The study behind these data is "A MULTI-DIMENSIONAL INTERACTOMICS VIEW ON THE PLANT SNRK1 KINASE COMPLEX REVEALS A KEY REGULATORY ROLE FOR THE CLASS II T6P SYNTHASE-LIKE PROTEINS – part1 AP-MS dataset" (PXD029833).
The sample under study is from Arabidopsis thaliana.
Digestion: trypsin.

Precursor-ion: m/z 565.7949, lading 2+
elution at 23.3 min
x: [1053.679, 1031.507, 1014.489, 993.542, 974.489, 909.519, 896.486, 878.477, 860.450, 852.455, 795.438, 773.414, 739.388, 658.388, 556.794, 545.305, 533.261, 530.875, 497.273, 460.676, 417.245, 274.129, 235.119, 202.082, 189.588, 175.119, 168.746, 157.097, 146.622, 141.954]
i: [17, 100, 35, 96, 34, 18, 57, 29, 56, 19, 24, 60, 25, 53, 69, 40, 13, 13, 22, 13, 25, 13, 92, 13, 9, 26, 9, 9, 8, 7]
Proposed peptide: VGNSDLQLER
Match probability: 0.99
Modified residues: none; Calculated monoisotopic mass: 1129.5728 Da; Matched intensity: 52%; Cleavages seen: 8 of 9
Matched peaks: 157.097 is b2; 175.119 is y1; 202.082 is NS internal; 417.245 is y3; 545.305 is y4; 556.794 is p-H2O^2; 658.388 is y5; 773.414 is y6; 860.450 is y7; 974.489 is y8; 1014.489 is y9-NH3; 1031.507 is y9